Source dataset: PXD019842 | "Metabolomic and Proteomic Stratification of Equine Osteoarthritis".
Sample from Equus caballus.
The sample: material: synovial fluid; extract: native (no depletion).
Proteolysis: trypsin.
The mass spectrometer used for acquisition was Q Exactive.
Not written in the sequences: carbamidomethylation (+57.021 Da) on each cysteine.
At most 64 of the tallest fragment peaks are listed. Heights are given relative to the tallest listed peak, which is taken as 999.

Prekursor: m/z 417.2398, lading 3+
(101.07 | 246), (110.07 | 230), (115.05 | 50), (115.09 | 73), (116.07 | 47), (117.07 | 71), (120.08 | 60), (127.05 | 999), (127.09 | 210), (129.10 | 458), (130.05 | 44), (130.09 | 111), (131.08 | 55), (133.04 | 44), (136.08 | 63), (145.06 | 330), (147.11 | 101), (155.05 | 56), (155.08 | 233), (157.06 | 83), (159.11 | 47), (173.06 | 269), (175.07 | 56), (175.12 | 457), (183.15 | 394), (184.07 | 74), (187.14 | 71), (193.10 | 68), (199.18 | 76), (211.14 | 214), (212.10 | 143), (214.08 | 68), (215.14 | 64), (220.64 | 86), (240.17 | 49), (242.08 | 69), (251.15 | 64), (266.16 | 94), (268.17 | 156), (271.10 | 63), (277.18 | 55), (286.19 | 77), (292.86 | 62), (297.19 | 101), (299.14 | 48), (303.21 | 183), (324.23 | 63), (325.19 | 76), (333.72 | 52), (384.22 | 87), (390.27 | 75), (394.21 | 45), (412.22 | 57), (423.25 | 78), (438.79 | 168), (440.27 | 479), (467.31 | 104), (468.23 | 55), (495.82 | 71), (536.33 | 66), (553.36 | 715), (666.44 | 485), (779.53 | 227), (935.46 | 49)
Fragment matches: Imm-H 110.07, internal-GG 115.05, internal-GP-CO 127.09, a2 145.06, b2-H2O 155.05, internal-GP 155.08, b2 173.06, y1 175.12, internal-PL-CO 183.15, internal-PL 211.14, internal-GGP 212.10, y3++ 220.64, b3-H2O 242.08, internal-IH 251.15, internal-HK 266.16, internal-GPL 268.17, y4++ 277.18, y2-NH3 286.19, internal-SGGP 299.14, y2 303.21, internal-PLI 324.23, internal-GGPL 325.19, y5++ 333.72, y6++ 390.27, y3-NH3 423.25, y7++ 438.79, y3 440.27, y8++ 467.31, y9++ 495.82, y4-NH3 536.33, y4 553.36, y5 666.44, y6 779.53
Hits:
  GDSGGPLIIHKR: almost certain, 99%
Calculated monoisotopic mass: 1248.6939 Da
Share of listed intensity explained: 63%
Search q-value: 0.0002
Precursor neutral mass: 1248.698 Da
Order not fixed by the main ion series: G1-D2